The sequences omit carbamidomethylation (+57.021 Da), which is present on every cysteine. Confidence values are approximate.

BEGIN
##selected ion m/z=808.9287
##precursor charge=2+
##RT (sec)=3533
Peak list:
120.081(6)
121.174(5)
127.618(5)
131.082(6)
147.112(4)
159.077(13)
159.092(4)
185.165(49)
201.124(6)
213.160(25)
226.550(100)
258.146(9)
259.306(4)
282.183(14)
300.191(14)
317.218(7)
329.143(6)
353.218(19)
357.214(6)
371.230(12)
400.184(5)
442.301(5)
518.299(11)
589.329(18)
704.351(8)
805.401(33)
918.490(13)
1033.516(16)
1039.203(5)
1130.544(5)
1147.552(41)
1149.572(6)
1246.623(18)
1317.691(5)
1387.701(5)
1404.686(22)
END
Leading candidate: VISAVNDITDASNGLK
Posterior probability: 0.99
Next best: nothing close
Elemental formula: C68H117N19O26
Share of listed intensity explained: 70%
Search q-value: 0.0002
Protein match: Phosphoglycerate mutase-like protein (FOMPIDRAFT_55544, S8EAL3)
Neutral mass: 1615.843 Da
Order not fixed by the main ion series: V1-I2, S12-N13, G14-L15
Ions assigned: internal SA-CO at 131.082 | y1 at 147.112 | internal SA at 159.077 | a2 at 185.165 | internal IS at 201.124 | b2 at 213.160 | internal SAV at 258.146 | b3-H2O at 282.183 | b3 at 300.191 | y3 at 317.218 | internal VND at 329.143 | b4-H2O at 353.218 | b4 at 371.230 | internal AVND at 400.184 | y5 at 518.299 | y6 at 589.329 | y7 at 704.351 | y8 at 805.401 | y9 at 918.490 | y10 at 1033.516 | y11-NH3 at 1130.544 | y11 at 1147.552 | y12 at 1246.623 | y14 at 1404.686

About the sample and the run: The sample comes from Fomitopsis pinicola. Digestion protease: trypsin. Instrument for these spectra: Orbitrap Exploris 480.